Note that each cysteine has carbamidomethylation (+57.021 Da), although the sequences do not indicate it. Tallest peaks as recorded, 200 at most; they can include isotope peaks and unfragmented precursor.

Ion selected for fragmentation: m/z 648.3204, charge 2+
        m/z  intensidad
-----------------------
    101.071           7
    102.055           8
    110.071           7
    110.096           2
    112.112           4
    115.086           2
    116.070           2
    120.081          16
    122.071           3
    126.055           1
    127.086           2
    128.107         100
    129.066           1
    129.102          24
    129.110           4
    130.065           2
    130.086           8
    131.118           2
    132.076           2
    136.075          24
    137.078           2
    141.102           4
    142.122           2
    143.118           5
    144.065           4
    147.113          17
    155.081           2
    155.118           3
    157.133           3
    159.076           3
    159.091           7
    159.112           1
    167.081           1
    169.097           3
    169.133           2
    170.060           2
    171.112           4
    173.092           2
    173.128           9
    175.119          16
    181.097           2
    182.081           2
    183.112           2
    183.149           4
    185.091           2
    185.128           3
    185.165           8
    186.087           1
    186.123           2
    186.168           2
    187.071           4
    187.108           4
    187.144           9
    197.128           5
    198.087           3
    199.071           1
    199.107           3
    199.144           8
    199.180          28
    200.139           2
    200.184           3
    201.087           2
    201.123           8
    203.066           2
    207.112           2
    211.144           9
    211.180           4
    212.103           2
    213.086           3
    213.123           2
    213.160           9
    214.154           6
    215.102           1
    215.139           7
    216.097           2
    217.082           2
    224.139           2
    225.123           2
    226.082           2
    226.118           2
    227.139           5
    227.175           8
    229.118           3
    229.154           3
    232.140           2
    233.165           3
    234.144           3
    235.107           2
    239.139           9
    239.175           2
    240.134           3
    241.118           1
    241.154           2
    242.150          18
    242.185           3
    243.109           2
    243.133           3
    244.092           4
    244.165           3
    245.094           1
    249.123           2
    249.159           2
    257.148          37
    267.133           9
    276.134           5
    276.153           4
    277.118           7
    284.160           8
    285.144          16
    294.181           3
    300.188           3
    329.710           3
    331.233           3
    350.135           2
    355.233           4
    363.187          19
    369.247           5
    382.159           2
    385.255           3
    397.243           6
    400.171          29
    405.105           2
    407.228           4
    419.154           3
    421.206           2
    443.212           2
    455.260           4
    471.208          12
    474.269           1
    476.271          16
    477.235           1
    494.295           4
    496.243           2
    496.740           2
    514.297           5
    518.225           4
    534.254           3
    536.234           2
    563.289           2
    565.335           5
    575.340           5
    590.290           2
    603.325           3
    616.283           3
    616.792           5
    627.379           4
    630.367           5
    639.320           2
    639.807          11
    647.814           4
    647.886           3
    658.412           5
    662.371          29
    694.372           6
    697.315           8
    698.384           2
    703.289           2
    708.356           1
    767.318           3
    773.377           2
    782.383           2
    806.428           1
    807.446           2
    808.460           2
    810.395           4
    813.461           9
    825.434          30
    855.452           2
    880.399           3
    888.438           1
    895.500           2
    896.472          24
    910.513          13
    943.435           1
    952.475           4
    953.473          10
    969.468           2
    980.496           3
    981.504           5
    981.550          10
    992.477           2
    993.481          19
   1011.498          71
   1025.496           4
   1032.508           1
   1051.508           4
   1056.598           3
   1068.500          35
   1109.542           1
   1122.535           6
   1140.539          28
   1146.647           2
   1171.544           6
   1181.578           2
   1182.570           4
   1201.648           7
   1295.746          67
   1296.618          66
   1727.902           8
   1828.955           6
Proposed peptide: [Acetyl]-LEDAYSVLSEK
P(correct): 75%
Alternative assignments: none of these (25%)
Peaks accounted for: 102.055 = imm(E); 128.107 = a1+; 129.102 = y1-H2O+; 129.110 = a1+ 13C; 130.086 = y1-NH3+; 136.075 = imm(Y); 137.078 = imm(Y) 13C; 147.113 = y1+; 159.076 = internal DA-CO; 159.112 = internal SV-CO; 169.097 = internal SV-H2O; 173.128 = internal LS-CO; 183.112 = internal LS-H2O; 185.165 = internal VL-CO; 186.168 = internal VL-CO 13C; 187.071 = internal DA; 187.108 = internal SV; 199.071 = internal SE-H2O; 201.123 = internal LS; 207.112 = internal AY-CO; 213.160 = internal VL; 217.082 = internal SE; 235.107 = internal AY; 257.148 = a2+; 267.133 = b2-H2O+; 276.153 = y2+; 285.144 = b2+; 350.135 = internal DAY; 363.187 = y3+; 382.159 = b3-H2O+; 400.171 = b3+; 421.206 = internal AYSV; 443.212 = a4+; 471.208 = b4+; 476.271 = y4+; 575.340 = y5+; 639.320 = parent-H2O++; 639.807 = parent-NH3++; 662.371 = y6+; 703.289 = b6-H2O+; 825.434 = y7+; 896.472 = y8+; 993.481 = y9-H2O+; 1011.498 = y9+; 1122.535 = y10-H2O+; 1140.539 = y10+

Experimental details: The sample was obtained from Nicotiana benthamiana. Experimental condition: material: leaf nuclear fractions and isolated Cajal bodies; extract: fluorescence-activated sorted nuclei and particles, crosslink reversed; method: label-free, Orbitrap Exploris 480, top20 HCD; pooled peak list. Cleaved with trypsin. Where isotope peaks gave a fragment's charge, it was converted to its singly charged m/z.